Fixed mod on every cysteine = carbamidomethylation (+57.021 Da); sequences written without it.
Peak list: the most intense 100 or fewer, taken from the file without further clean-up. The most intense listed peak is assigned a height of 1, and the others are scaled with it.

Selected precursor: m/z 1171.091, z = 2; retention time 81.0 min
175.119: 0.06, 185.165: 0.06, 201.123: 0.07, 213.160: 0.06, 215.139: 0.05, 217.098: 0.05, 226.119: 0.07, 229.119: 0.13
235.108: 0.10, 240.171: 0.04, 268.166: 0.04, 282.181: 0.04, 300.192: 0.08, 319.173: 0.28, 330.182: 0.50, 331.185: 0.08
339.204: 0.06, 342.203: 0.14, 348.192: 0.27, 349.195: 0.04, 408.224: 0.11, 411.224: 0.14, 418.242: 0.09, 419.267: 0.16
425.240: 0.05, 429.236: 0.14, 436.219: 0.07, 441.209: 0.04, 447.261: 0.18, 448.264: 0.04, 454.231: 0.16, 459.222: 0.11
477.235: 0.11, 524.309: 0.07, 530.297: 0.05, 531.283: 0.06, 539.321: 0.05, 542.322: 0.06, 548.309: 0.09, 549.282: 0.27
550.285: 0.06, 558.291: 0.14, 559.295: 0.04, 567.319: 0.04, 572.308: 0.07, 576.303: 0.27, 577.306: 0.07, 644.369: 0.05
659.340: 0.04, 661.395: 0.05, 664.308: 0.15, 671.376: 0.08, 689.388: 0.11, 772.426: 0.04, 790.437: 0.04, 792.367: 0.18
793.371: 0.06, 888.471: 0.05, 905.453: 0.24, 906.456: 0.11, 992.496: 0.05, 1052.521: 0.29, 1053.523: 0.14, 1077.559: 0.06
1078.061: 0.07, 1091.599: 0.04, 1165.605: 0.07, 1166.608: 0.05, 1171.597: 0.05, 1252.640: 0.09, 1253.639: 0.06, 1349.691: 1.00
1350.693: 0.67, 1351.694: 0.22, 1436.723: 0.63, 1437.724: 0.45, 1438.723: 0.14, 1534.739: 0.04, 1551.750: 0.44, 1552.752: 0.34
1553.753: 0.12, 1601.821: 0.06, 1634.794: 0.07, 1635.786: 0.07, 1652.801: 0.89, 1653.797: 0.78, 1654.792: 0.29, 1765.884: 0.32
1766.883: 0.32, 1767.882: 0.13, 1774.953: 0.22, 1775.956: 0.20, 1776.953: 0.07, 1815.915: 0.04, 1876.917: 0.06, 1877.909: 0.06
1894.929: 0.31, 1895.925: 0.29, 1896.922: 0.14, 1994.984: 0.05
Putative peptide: FSLVEITDSPSLFLQDMVGSR
How sure: 0.99
Competing matches: none found
Formula: C104H165N25O34S
Intensity explained: 82%
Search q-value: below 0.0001
Observed mass: 2340.167 Da
Order taken from the database: F1-S2, D8-S9, G19-S20
Peak assignments: 175.119: y1 | 185.165: int LV-CO | 201.123: int SL | 213.160: int LV | 215.139: int IT | 217.098: b2-H2O | 229.119: int VE | 235.108: b2 | 282.181: int SLV-H2O | 300.192: int SLV | 319.173: y3 | 330.182: b3-H2O | 331.185: b3-H2O isotope | 342.203: int LVE | 348.192: b3 | 349.195: b3 isotope | 418.242: y4 | 419.267: a4 | 429.236: int SLVE | 447.261: b4 | 448.264: b4 isotope | 548.309: a5 | 549.282: y5 | 550.285: y5 isotope | 558.291: b5-H2O | 559.295: b5-H2O isotope | 576.303: b5 | 577.306: b5 isotope | 661.395: a6 | 664.308: y6 | 671.376: b6-H2O | 689.388: b6 | 772.426: b7-H2O | 790.437: b7 | 792.367: y7 | 793.371: y7 isotope | 992.496: b9 | 1052.521: y9 | 1053.523: y9 isotope | 1165.605: y10 | 1166.608: y10 isotope | 1252.640: y11 | 1253.639: y11 isotope | 1349.691: y12 | 1350.693: y12 isotope | 1351.694: y12 2nd isotope | 1436.723: b13 | 1437.724: b13 isotope | 1438.723: b13 2nd isotope | 1551.750: y14 | 1552.752: y14 isotope | 1553.753: y14 2nd isotope | 1634.794: y15-H2O | 1635.786: y15-H2O isotope | 1652.801: y15 | 1653.797: y15 isotope | 1654.792: y15 2nd isotope | 1765.884: y16 | 1766.883: y16 isotope | 1767.882: y16 2nd isotope | 1876.917: y17-H2O | 1877.909: y17-H2O isotope | 1894.929: y17 | 1895.925: y17 isotope | 1896.922: y17 2nd isotope

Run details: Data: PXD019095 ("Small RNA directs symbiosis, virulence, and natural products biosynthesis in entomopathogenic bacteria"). This sample is of Photorhabdus laumondii origin. Peptides were generated by digestion with trypsin. The instrument was Q Exactive.